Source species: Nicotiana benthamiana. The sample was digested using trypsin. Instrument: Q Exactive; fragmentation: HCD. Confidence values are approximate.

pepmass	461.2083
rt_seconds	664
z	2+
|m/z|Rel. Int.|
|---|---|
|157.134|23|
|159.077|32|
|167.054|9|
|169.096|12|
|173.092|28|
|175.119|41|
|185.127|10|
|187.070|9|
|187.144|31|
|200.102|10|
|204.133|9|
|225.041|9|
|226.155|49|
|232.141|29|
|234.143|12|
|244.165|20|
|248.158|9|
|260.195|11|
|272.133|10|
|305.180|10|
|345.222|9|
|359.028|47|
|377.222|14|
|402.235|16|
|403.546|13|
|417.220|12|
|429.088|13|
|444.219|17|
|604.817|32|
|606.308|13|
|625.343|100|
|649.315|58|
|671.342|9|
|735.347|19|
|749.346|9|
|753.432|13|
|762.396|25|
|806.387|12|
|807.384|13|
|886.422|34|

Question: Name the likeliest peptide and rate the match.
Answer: GENM(ox)ELGR, probability 0.98

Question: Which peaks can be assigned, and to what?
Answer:
- a2, 159.077
- y1, 175.119
- b2, 187.070
- y2, 232.141
- y3, 345.222
- y6, 735.347

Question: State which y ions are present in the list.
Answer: y1, y2, y3 and y6.

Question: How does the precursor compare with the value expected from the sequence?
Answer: We calculate m/z 461.2084, so the error is -0.1 ppm.